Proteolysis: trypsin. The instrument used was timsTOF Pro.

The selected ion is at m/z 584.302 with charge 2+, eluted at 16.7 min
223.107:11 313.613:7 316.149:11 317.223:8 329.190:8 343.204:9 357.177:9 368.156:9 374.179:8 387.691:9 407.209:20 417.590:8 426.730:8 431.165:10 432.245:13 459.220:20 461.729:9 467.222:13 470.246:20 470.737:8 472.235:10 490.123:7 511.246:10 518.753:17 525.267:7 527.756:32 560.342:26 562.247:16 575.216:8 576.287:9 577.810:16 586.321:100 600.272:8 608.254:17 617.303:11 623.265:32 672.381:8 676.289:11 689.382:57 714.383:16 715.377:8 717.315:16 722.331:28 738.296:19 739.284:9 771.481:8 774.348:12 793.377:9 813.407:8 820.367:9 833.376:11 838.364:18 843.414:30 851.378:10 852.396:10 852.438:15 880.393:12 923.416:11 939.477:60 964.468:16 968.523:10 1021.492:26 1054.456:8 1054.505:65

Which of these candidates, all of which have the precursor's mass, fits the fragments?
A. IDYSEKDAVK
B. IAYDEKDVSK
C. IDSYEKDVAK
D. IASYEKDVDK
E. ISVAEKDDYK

Choose C, IDSYEKDVAK. How many b and y ions does each candidate match? 12 for A, 4 for B, 15 for C, 4 for D and 4 for E.

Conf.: 0.99
Peak identities: 317.223 [y3+]; 432.245 [y4+]; 560.342 [y5+]; 689.382 [y6+]; 852.438 [y7+]; 426.730 [y7++]; 939.477 [y8+]; 470.246 [y8++]; 1054.505 [y9+]; 527.756 [y9++]; 316.149 [b3+]; 608.254 [b5+]; 851.378 [b7+]; 1021.492 [b9+]; 511.246 [b9++]; 461.729 [y8-NH3++]; 518.753 [y9-H2O++]; 833.376 [b7-H2O+]; 467.222 [b8-NH3++]